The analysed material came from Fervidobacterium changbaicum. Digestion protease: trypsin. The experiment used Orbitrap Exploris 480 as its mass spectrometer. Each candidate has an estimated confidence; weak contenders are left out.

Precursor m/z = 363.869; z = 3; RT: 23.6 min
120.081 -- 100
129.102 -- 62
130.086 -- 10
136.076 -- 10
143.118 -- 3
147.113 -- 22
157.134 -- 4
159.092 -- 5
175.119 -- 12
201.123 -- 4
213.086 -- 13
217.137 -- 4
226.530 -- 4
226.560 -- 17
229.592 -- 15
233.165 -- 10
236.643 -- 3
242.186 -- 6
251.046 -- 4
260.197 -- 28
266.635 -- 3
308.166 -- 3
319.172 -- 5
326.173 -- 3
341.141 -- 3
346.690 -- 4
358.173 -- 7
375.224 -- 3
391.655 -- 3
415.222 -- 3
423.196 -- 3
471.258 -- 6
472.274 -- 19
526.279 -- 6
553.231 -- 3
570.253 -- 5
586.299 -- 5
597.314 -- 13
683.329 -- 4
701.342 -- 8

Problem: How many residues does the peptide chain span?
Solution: Peptide length = 9 residues.

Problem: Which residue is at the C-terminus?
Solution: The residue is lysine (K).

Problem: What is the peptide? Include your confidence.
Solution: FLKNDPDIK [0.99]

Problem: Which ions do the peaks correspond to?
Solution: imm F 120.081 | y1-H2O 129.102 | y1-NH3 130.086 | y1 147.113 | internal DP 213.086 | a2 233.165 | y4 2+ 236.643 | y2-H2O 242.186 | y2 260.197 | internal PDI 326.173 | internal KND 358.173 | y3 375.224 | y7 2+ 415.222 | internal LKND 471.258 | y4 472.274 | y6-H2O 683.329 | y6 701.342